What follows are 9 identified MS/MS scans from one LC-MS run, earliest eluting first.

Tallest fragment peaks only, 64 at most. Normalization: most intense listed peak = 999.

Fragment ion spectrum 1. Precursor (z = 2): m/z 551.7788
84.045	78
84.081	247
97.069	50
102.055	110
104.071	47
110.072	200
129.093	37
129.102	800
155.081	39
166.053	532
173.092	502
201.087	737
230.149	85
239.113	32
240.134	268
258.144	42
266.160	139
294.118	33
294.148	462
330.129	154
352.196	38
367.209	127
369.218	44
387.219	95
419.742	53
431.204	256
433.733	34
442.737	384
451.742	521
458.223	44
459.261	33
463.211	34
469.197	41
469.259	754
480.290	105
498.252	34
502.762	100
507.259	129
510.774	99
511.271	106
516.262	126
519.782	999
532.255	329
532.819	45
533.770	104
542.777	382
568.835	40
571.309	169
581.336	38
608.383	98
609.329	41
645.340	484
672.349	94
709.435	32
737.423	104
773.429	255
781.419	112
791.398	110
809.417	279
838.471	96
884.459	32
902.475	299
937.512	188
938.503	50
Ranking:
1. AEEKLTHKM(ox) | 90%
Annotation: 166.05 is y(1), 294.15 is y(2), 431.20 is y(3), 532.26 is y(4), 645.34 is y(5), 773.43 is y(6), 387.22 is y(6)²⁺, 902.48 is y(7), 451.74 is y(7)²⁺, 516.26 is y(8)²⁺, 201.09 is b(2), 330.13 is b(3), 458.22 is b(4), 571.31 is b(5), 672.35 is b(6), 809.42 is b(7), 937.51 is b(8), 469.26 is b(8)²⁺, 230.15 is y(2)-CH4SO, 367.21 is y(3)-CH4SO, 581.34 is y(5)-CH4SO, 709.44 is y(6)-CH4SO, 884.46 is y(7)-H2O, 419.74 is y(7)-CH4SO²⁺, 442.74 is y(7)-H2O²⁺, 507.26 is y(8)-H2O²⁺, 791.40 is b(7)-H2O, 173.09 is a(2), 781.42 is a(7), 519.78 is precursor-CH4SO²⁺, 542.78 is precursor-H2O²⁺, 239.11 is int TH, 240.13 is int EK-H2O, 258.14 is int EK, 266.16 is int HK, 352.20 is int LTH, 480.29 is int KLTH, 84.05 is imm E-H2O, 84.08 is imm K-NH3, 102.06 is imm E, 110.07 is imm H

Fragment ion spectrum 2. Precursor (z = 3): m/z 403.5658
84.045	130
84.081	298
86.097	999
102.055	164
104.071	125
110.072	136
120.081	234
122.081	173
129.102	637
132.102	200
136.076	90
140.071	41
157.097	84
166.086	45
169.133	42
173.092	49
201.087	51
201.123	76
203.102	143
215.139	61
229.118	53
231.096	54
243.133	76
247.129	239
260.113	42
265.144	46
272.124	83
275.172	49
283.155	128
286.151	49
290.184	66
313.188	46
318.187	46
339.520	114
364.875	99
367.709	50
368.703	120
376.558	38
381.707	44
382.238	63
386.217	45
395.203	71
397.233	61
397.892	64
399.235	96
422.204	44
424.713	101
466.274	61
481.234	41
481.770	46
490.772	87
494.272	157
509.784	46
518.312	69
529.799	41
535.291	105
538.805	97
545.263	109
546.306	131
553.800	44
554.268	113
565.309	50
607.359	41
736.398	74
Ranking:
1. RELFKLKQM(ox) | 99%
Annotation: 422.20 is y(3), 535.29 is y(4), 286.15 is b(2), 399.24 is b(3), 546.31 is b(4), 265.14 is b(4)-NH3²⁺, 518.31 is a(4), 397.89 is precursor-NH3³⁺, 84.05 is imm E-H2O, 84.08 is imm K-NH3, 86.10 is imm L/I, 102.06 is imm E, 120.08 is imm F

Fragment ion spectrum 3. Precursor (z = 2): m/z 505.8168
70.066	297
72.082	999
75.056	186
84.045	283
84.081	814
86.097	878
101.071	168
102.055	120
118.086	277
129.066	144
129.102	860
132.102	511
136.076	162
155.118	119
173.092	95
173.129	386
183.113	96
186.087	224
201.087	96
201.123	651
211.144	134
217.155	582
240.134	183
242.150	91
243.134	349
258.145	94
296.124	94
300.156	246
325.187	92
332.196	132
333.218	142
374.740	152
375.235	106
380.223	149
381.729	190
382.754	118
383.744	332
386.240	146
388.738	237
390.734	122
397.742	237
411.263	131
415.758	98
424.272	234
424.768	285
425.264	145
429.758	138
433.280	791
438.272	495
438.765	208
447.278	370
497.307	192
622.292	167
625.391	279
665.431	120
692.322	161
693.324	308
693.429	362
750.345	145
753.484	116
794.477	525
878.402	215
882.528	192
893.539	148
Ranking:
1. KEKPPITVV | 99%
Annotation: 118.09 is y(1), 217.16 is y(2), 625.39 is y(6), 753.48 is y(7), 882.53 is y(8), 258.15 is b(2), 386.24 is b(3), 242.15 is b(4)²⁺, 693.43 is b(6), 794.48 is b(7), 397.74 is b(7)²⁺, 893.54 is b(8), 447.28 is b(8)²⁺, 240.13 is b(2)-H2O, 388.74 is b(7)-H2O²⁺, 438.27 is b(8)-H2O²⁺, 438.77 is b(8)-NH3²⁺, 665.43 is a(6), 497.31 is precursor-NH3²⁺, 173.13 is int TV-CO, 183.11 is int TV-H2O, 201.12 is int TV, 211.14 is int PI, 411.26 is int PITV, 70.07 is imm P, 72.08 is imm V, 84.05 is imm E-H2O, 84.08 is imm K-NH3, 86.10 is imm L/I, 102.06 is imm E

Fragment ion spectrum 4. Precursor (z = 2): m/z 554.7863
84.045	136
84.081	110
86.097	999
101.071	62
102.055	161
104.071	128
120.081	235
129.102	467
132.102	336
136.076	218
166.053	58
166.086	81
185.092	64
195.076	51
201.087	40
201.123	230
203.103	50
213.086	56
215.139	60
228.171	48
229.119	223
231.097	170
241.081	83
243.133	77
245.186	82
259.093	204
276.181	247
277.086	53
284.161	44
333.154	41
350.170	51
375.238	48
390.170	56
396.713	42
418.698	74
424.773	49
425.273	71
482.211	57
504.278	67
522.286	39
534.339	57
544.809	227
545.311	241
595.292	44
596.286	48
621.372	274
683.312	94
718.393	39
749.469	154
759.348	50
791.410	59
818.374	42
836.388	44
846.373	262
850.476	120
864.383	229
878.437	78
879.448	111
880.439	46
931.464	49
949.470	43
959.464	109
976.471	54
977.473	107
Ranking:
1. EEAQRSYIL | 90%
Annotation: 132.10 is y(1), 245.19 is y(2), 850.48 is y(7), 259.09 is b(2), 864.38 is b(7), 977.47 is b(8), 241.08 is b(2)-H2O, 596.29 is b(5)-H2O, 683.31 is b(6)-H2O, 846.37 is b(7)-H2O, 959.46 is b(8)-H2O, 102.06 is a(1), 231.10 is a(2), 836.39 is a(7), 949.47 is a(8), 201.09 is int EA, 84.05 is imm E-H2O, 86.10 is imm L/I, 101.07 is imm Q, 136.08 is imm Y

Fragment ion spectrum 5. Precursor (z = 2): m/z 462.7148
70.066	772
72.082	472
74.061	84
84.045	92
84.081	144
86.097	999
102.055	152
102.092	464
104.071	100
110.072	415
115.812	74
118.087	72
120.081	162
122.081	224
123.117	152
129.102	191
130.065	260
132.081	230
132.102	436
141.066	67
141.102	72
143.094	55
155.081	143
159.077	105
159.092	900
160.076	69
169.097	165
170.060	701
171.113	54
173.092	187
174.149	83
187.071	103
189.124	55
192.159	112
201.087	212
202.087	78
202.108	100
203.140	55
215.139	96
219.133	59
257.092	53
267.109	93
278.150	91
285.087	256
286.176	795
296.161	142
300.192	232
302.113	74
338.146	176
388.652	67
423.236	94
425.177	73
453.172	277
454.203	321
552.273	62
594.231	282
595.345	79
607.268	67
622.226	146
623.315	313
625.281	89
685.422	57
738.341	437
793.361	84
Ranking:
1. WDAEHPGL | 99%
Annotation: 132.10 is y(1), 189.12 is y(2), 286.18 is y(3), 423.24 is y(4), 552.27 is y(5), 623.32 is y(6), 738.34 is y(7), 302.11 is b(2), 171.11 is y(2)-H2O, 454.20 is precursor-NH3²⁺, 155.08 is int PG, 159.08 is int DA-CO, 173.09 is int AE-CO, 187.07 is int DA, 201.09 is int AE, 267.11 is int EH, 338.15 is int AEH, 453.17 is int DAEH, 70.07 is imm P, 84.05 is imm E-H2O, 86.10 is imm L/I, 102.06 is imm E, 110.07 is imm H, 159.09 is imm W

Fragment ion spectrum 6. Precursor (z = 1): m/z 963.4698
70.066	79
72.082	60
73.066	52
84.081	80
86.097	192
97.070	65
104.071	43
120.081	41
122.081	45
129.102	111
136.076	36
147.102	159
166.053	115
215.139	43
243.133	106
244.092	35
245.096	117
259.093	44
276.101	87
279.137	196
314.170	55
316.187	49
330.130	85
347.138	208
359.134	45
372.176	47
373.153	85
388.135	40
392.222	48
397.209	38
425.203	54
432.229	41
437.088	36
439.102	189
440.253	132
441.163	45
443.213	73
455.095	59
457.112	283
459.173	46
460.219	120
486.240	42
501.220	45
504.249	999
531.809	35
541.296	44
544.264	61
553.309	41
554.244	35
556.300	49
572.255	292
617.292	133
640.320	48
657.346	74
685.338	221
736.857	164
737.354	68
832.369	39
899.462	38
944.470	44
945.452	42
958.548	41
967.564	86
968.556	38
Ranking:
1. LEEEAIIM(ox) | 99%
Annotation: 166.05 is y(1), 279.14 is y(2), 392.22 is y(3), 243.13 is b(2), 372.18 is b(3), 501.22 is b(4), 572.26 is b(5), 685.34 is b(6), 832.37 is y(7)-H2O, 554.24 is b(5)-H2O, 215.14 is a(2), 544.26 is a(5), 657.35 is a(6), 945.45 is precursor-H2O, 314.17 is int EAI, 330.13 is int EEA, 388.14 is int EEE, 443.21 is int EEAI, 459.17 is int EEEA, 86.10 is imm L/I

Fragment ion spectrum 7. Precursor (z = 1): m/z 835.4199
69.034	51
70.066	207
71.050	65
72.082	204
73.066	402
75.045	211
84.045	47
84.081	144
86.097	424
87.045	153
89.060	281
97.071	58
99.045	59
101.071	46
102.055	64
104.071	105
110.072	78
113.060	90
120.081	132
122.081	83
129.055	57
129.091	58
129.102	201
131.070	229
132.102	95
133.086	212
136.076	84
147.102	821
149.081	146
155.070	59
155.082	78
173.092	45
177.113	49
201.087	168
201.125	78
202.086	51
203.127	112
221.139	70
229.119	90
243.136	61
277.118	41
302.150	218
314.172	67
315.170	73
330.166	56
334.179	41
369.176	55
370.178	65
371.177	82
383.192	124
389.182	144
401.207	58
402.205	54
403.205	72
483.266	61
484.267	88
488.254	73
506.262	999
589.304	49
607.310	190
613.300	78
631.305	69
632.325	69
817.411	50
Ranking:
1. VETPGFSV | 90%
Annotation: 506.26 is y(5), 607.31 is y(6), 229.12 is b(2), 330.17 is b(3), 631.31 is b(6), 334.18 is y(3)-H2O, 488.25 is y(5)-H2O, 589.30 is y(6)-H2O, 613.30 is b(6)-H2O, 201.13 is a(2), 817.41 is precursor-H2O, 302.15 is int PGF, 389.18 is int PGFS, 70.07 is imm P, 72.08 is imm V, 84.05 is imm E-H2O, 102.06 is imm E, 120.08 is imm F

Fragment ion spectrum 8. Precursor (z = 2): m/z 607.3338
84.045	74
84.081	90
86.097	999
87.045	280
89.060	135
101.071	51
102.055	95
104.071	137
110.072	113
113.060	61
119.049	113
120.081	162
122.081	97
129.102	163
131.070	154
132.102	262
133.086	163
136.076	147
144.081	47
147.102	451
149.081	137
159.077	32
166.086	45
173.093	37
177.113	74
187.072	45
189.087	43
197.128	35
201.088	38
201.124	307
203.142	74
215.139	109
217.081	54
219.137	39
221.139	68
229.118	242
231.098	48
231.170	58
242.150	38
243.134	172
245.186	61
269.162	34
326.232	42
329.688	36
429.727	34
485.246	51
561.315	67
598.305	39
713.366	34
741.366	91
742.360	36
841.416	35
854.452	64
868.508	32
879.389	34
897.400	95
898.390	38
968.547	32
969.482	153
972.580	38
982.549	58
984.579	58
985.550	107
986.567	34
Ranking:
1. VESLFHQQIL | 98%
Annotation: 132.10 is y(1), 245.19 is y(2), 985.55 is y(8), 229.12 is b(2), 713.37 is b(6), 841.42 is b(7), 969.48 is b(8), 485.25 is b(8)²⁺, 201.12 is a(2), 84.05 is imm E-H2O, 86.10 is imm L/I, 101.07 is imm Q, 102.06 is imm E, 110.07 is imm H, 120.08 is imm F

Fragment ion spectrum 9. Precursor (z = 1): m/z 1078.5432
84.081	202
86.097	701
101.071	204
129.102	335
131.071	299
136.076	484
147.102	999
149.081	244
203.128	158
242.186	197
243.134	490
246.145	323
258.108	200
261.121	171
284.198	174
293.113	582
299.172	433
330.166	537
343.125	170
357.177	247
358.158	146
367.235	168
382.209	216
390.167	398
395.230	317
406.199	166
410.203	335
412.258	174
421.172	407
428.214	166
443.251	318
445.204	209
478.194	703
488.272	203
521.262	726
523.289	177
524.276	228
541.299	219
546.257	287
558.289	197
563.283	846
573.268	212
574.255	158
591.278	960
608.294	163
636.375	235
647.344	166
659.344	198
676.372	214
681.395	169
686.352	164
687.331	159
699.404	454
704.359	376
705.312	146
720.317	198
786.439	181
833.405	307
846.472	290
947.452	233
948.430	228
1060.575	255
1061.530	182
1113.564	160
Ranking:
1. YEQGILENI | 99%
Annotation: 246.15 is y(2), 488.27 is y(4), 786.44 is y(7), 293.11 is b(2), 421.17 is b(3), 478.19 is b(4), 591.28 is b(5), 704.36 is b(6), 833.41 is b(7), 947.45 is b(8), 357.18 is y(3)-H2O, 573.27 is b(5)-H2O, 574.26 is b(5)-NH3, 686.35 is b(6)-H2O, 687.33 is b(6)-NH3, 563.28 is a(5), 676.37 is a(6), 284.20 is int GIL, 299.17 is int QGI, 412.26 is int QGIL, 428.21 is int EQGI, 86.10 is imm L/I, 101.07 is imm Q, 136.08 is imm Y

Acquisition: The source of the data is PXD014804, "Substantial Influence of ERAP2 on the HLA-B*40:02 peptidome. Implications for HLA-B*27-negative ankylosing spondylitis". Source species: Homo sapiens. Conditions of this sample: strain: HMy2.C1R transfected with HLA-B*40:02; material: B lymphoblastoid cells; extract: HLA class I-bound peptides (W6/32 immunoaffinity, acid elution). No protease was added before measurement. Instrument: Q Exactive, HCD.